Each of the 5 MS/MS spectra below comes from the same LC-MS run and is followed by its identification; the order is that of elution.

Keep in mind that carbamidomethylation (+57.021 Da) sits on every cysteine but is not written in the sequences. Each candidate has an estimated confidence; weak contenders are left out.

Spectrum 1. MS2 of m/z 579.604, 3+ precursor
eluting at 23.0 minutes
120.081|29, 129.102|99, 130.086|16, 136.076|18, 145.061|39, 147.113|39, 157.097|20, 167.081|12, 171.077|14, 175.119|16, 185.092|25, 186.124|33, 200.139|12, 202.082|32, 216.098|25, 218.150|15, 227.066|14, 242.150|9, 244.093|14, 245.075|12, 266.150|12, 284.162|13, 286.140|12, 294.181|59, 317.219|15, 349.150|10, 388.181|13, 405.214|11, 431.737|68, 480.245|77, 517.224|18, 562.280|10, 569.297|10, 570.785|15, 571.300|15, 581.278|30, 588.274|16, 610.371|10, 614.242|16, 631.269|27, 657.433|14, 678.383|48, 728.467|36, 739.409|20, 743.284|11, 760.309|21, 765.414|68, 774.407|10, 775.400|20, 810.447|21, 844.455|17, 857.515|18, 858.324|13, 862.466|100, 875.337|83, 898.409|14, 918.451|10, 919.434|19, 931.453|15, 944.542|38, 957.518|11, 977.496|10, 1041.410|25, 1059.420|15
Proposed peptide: GKSDENEDPSVVGEFK
Confidence in the match: very high
Intensity explained: 65%
Residues whose order the peaks leave open: G1-K2, S3-D4, G13-E14
Fragment ions: 120.081 (F immonium), 129.102 (y1-18), 130.086 (y1-17), 147.113 (y1), 157.097 (internal VG), 167.081 (internal PS-18), 185.092 (internal PS), 186.124 (b2), 227.066 (internal DE-18), 244.093 (internal EN), 245.075 (internal DE), 266.150 (internal PSV-18), 284.162 (internal PSV), 286.140 (internal VGE), 294.181 (y2), 388.181 (b4), 405.214 (y3-18), 431.737 (y8^2), 480.245 (y4), 517.224 (b5), 614.242 (b6-17), 631.269 (b6), 678.383 (y6), 743.284 (b7-17), 760.309 (b7), 765.414 (y7), 844.455 (y8-18), 862.466 (y8), 875.337 (b8), 977.496 (y9), 1041.410 (b10-18), 1059.420 (b10)
Looks chimeric with: SGASEANLIVAK, charge 2, m/z 580.32; its peaks: 145.061 (b2), 216.098 (b3), 218.150 (y2), 317.219 (y3), 657.433 (y6), 728.467 (y7), 944.542 (y9)

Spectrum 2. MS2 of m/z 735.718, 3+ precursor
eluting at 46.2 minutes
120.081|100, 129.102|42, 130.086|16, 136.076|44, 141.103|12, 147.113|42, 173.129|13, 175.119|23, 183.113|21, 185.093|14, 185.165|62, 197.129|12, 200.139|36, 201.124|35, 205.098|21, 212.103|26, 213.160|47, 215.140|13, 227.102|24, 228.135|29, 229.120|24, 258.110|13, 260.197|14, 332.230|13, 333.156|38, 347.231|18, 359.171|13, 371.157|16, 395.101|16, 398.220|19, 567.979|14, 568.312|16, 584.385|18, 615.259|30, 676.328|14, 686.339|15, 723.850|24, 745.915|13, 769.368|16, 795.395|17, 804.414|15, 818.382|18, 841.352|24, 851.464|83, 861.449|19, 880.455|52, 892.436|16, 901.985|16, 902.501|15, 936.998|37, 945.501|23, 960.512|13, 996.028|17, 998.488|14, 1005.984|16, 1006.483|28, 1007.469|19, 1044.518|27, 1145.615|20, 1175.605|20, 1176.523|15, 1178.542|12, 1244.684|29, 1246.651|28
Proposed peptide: FGQLGLNDENDRYVPNLLK
Confidence in the match: high
Intensity explained: 28%
Residues whose order the peaks leave open: F1-G2, G5-L6, N7-V14, P15-L17
Fragment ions: 120.081 (F immonium), 129.102 (y1-18), 130.086 (y1-17), 136.076 (Y immonium), 147.113 (y1), 205.098 (b2), 260.197 (y2), 333.156 (b3), 584.385 (y5), 795.395 (y13^2), 880.455 (y15^2), 936.998 (y16^2)

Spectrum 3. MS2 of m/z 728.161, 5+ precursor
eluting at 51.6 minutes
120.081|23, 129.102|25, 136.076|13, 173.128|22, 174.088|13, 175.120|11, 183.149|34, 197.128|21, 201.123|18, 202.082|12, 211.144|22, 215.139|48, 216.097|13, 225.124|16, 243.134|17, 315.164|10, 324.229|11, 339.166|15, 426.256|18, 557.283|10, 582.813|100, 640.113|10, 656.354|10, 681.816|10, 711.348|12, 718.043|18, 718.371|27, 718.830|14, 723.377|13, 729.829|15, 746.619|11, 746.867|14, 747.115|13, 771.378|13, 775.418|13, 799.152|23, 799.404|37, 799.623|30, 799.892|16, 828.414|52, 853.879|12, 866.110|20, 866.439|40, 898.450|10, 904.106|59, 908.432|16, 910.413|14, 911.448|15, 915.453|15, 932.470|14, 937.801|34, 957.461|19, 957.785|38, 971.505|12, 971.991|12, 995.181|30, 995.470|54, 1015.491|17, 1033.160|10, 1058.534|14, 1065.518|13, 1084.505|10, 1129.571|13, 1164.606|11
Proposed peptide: ELNSPILFAFSHLESSDGEAGRDPPAKDVMPGPR
Confidence in the match: high
Intensity explained: 31%
Residues whose order the peaks leave open: E1-L2, N3-L7, A9-L13, E14-G21, R22-D23, P24-K27, M30-P33
Fragment ions: 120.081 (F immonium), 175.120 (y1), 215.139 (a2), 225.124 (b2-18), 243.134 (b2), 315.164 (internal LNS), 324.229 (internal PIL), 339.166 (b3-18), 557.283 (y5), 582.813 (y11^2), 656.354 (y6), 718.371 (y13^2), 771.378 (y7), 866.439 (y17-18^2), 908.432 (y26^3), 957.461 (y27^3), 1084.505 (y21^2), 1164.606 (y11)

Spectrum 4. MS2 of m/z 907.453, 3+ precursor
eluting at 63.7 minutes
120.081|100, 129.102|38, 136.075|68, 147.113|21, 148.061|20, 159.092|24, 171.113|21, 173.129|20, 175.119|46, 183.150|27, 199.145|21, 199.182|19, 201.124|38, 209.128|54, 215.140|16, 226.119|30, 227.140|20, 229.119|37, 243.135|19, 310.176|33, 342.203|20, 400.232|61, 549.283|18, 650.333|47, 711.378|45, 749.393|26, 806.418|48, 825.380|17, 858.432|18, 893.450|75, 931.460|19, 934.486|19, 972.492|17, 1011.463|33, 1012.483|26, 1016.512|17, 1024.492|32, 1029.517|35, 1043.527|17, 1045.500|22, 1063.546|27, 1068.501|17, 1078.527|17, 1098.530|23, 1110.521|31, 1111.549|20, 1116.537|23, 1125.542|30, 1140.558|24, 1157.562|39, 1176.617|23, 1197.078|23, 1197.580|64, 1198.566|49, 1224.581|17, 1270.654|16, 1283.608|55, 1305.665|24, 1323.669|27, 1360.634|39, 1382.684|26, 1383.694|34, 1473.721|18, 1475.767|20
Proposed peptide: LP[Oxidation]TPTYGDLNHLVSATMSGVTTCLR
Confidence in the match: very high
Intensity explained: 37%
Residues whose order the peaks leave open: L1-P2, P4-Y6, G7-L12, S14-A15, T22-L24
Fragment ions: 136.075 (Y immonium), 175.119 (y1), 199.145 (a2), 209.128 (b2-18), 227.140 (b2), 310.176 (b3-18), 549.283 (y4), 650.333 (y5), 749.393 (y6), 806.418 (y7), 893.450 (y8), 1016.512 (y19^2), 1024.492 (y9), 1125.542 (y10), 1197.078 (y22^2), 1197.580 (y22^2 isotope), 1283.608 (y12), 1382.684 (y13), 1383.694 (y13 isotope)

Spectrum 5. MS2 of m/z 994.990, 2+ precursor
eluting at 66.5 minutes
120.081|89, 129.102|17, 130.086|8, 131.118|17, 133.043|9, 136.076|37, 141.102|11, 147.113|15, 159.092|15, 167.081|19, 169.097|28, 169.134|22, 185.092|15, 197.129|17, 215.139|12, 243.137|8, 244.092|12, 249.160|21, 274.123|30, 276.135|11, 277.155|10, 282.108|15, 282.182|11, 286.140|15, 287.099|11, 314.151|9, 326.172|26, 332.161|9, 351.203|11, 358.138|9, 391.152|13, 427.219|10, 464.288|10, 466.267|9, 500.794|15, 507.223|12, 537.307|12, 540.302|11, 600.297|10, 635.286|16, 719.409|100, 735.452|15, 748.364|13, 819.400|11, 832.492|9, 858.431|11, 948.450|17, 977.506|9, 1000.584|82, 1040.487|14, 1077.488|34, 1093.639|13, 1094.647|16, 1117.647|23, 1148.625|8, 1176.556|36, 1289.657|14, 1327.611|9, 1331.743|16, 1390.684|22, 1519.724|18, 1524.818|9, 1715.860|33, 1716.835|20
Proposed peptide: ICPVETLVEEAIQCAEK
Confidence in the match: very high
Intensity explained: 30%
Residues whose order the peaks leave open: I1-C2, P3-V4, C14-E16
Fragment ions: 129.102 (y1-18), 130.086 (y1-17), 133.043 (C(cam) immonium), 147.113 (y1), 274.123 (b2), 326.172 (internal PVE), 427.219 (internal PVET), 507.223 (y4), 540.302 (internal PVETL), 635.286 (y5), 748.364 (y6), 819.400 (y7), 858.431 (y15^2), 948.450 (y8), 1077.488 (y9), 1176.556 (y10), 1289.657 (y11), 1390.684 (y12), 1519.724 (y13), 1715.860 (y15)

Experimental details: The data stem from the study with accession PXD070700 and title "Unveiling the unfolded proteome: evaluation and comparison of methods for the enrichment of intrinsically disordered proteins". Sampled organism(s): Homo sapiens. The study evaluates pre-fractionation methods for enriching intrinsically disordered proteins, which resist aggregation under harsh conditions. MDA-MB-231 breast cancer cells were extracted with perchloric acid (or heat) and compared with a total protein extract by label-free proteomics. Conditions of this sample: strain: MDA-MB-231; material: cells; health: breast adenocarcinoma; medium: DMEM with 10% fetal bovine serum. The digesting enzyme was trypsin. MS2 spectra: HCD, acquired on Orbitrap Exploris 240.